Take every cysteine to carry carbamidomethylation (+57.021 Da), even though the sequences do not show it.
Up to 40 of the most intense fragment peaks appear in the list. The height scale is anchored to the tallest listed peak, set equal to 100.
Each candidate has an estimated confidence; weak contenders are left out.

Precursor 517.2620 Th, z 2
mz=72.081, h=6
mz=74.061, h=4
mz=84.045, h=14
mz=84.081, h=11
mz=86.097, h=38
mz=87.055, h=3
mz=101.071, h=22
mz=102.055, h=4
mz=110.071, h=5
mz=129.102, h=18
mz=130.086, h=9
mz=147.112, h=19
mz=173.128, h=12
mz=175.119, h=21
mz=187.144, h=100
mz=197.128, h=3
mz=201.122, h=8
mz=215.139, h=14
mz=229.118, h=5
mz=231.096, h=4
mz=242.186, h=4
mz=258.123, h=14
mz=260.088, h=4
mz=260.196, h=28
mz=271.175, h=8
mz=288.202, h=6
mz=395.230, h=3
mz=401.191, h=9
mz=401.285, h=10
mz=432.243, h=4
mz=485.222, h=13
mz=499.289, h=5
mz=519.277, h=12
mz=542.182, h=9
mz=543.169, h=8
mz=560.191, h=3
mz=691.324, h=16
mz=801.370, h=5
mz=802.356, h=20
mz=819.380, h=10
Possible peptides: {"TIQGDSGDLK": "99%"}
PTMs: none; Monoisotopic mass: 1032.5088 Da; Precursor mass error: +0.7 ppm; Intensity explained: 74%; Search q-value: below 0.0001; Species: Danio rerio
Peak annotations: y1 = 147.112, y2 = 260.196, y4 = 432.243, y5 = 519.277, y7 = 691.324, y8 = 819.380, b2 = 215.139, y1-H2O = 129.102, y1-NH3 = 130.086, y2-H2O = 242.186, y8-H2O = 801.370, y8-NH3 = 802.356, y8-H2O++ = 401.191, b2-H2O = 197.128, a1 = 74.061, a2 = 187.144, internal DL-CO = 201.122, internal DL = 229.118, internal GDS = 260.088, imm Q-NH3 = 84.045, imm K-NH3 = 84.081, imm L/I = 86.097, imm Q = 101.071

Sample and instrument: The sample was obtained from Danio rerio. Conditions of this sample: material: whole brain homogenate. The protease here was trypsin. Instrument: Q Exactive.